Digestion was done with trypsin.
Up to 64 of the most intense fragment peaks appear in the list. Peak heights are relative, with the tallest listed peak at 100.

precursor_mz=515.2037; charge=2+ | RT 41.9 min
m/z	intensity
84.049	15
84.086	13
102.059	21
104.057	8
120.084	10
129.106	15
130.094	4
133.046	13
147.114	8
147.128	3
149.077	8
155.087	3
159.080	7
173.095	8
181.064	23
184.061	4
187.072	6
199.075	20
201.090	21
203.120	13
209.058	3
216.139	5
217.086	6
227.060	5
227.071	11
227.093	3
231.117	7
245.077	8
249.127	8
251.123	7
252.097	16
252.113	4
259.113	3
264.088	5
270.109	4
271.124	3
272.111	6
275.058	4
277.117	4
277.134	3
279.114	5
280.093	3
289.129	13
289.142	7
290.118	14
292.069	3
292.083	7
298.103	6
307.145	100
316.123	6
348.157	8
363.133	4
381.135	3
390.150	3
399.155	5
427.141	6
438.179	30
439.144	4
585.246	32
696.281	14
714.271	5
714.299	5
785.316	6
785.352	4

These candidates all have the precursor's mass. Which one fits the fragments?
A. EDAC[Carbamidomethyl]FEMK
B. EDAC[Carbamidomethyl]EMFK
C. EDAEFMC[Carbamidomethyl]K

C, EDAEFMC[Carbamidomethyl]K.

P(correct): 99%
Marked peaks: y1 = 147.114, y2 = 307.145, y3 = 438.179, y4 = 585.246, y5 = 714.299, b2 = 245.077, y2-NH3 = 290.118, y5-H2O = 696.281, b2-H2O = 227.071, b3-H2O = 298.103, b4-H2O = 427.141, a2 = 217.086, internal-AEF = 348.157